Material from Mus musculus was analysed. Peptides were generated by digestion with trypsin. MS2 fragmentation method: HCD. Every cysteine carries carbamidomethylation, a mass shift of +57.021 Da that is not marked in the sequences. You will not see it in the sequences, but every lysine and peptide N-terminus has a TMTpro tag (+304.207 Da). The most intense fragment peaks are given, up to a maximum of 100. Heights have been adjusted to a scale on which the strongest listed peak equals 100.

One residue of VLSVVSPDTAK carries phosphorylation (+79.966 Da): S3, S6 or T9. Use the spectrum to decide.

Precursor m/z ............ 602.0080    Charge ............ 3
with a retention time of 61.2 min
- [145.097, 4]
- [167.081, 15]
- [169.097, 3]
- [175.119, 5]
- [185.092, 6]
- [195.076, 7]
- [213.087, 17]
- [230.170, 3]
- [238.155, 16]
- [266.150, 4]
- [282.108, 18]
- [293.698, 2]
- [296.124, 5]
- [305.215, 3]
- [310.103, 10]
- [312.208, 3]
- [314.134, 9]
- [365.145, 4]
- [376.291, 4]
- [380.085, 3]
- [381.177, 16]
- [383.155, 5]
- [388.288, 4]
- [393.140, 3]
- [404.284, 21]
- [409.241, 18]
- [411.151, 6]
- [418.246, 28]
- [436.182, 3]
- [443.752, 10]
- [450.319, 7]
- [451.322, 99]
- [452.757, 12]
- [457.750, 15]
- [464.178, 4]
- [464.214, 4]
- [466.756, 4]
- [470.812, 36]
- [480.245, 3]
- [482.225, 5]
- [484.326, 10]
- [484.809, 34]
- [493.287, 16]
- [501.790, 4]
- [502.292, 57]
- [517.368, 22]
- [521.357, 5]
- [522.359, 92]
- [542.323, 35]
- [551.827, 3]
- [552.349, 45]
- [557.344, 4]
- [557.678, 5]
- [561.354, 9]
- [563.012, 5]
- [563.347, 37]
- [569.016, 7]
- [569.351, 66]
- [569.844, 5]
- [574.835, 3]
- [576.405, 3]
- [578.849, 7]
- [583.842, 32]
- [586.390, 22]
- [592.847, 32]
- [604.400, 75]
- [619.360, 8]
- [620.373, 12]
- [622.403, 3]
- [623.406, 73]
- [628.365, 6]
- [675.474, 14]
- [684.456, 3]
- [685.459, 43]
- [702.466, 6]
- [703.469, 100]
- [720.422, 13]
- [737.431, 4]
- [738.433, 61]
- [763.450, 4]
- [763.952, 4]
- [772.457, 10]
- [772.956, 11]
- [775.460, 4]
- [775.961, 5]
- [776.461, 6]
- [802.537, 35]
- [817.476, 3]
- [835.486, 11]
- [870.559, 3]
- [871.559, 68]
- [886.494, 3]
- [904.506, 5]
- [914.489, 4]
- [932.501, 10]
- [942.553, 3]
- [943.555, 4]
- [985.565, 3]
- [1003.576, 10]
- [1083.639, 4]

The modification is placed on S6, which gives VLSVVS(ph)PDTAK. On the basis of b3+ at 604.400, b4+ at 703.469 and b5+ at 802.537, the site that fits is S6, not S3. The site that agrees with y5++ at 418.246, y3+ at 623.406 and y4+ at 738.433 is S6 and not T9.

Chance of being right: 99%
What each peak is: {"185.092": "PD-CO internal", "213.087": "PD internal", "296.124": "PDT-H2O internal", "305.215": "cleaved tag", "312.208": "y3++", "314.134": "PDT internal", "376.291": "a1+", "380.085": "S(ph)PD internal", "404.284": "b1+", "409.241": "y5-H2O++", "418.246": "y5++", "451.322": "y1+", "452.757": "y6-H3PO4++", "502.292": "y7-H3PO4++", "517.368": "b2+", "522.359": "y2+", "551.827": "y8-H3PO4++", "569.351": "p-H3PO4+++", "576.405": "a3+", "586.390": "b3-H2O+", "604.400": "b3+", "623.406": "y3+", "675.474": "a4+", "685.459": "b4-H2O+", "703.469": "b4+", "720.422": "y4-H2O+", "738.433": "y4+", "802.537": "b5+", "817.476": "y5-H2O+", "835.486": "y5+", "871.559": "b6-H3PO4+", "904.506": "y6-H3PO4+", "1003.576": "y7-H3PO4+", "1083.639": "b8-H3PO4+"}